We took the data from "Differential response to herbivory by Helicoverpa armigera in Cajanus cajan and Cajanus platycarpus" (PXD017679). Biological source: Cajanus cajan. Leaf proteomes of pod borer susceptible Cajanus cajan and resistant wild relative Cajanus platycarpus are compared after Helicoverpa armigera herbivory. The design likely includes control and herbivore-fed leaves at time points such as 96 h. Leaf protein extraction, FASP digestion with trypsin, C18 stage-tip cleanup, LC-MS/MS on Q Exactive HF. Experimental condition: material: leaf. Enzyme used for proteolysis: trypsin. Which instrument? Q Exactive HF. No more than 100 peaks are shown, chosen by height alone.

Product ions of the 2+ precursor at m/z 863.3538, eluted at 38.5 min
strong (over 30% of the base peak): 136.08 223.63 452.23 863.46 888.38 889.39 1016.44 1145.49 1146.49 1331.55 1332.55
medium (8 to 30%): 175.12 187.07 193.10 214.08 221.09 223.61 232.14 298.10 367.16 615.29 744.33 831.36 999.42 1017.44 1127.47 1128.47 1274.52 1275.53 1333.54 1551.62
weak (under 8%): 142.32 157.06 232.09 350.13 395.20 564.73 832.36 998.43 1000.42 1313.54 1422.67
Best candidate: SSGYGEEQGSEYGYGR [0.99]
Elemental formula: C72H100N20O30
Calculated monoisotopic mass: 1724.6914 Da
Error: +0.9 ppm
Intensity explained: 85%
Backbone bonds with an ion: 14 of 15
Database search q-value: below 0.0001
From protein: Uncharacterized protein At5g39570 family (KK1_037321, A0A151RFI4)
Residues: 240-255
Neutral mass: 1724.693 Da
Stretches of unproven order: none
Ions assigned:
| m/z | ion |
|---|---|
| 888.38 | y8 |
| 1331.55 | y12 |
| 136.08 | imm Y |
| 1145.49 | y10 |
| 1016.44 | y9 |
| 1332.55 | y12 iso1 |
| 452.23 | y4 |
| 1146.49 | y10 iso1 |
| 889.39 | y8 iso1 |
| 615.29 | y5 |
| 232.14 | y2 |
| 193.10 | int(GY-28) |
| 214.08 | b3-18 |
| 1017.44 | y9 iso1 |
| 1274.52 | y11 |
| 831.36 | y7 |
| 1127.47 | y10-18 |
| 1275.53 | y11 iso1 |
| 744.33 | y6 |
| 999.42 | y9-17 |
| 1128.47 | y10-18 iso1 |
| 221.09 | int(GY) |
| 1551.62 | y14 |
| 187.07 | int(GE) |
| 175.12 | y1 |
| 1000.42 | y9-17 iso1 |
| 1313.54 | y12-18 |
| 395.20 | y3 |
| 232.09 | b3 |
| 998.43 | y9-18 |
| 564.73 | y10-17^2 |
| 157.06 | b2-18 |
| 832.36 | y7 iso1 |
| 350.13 | int(YGE) |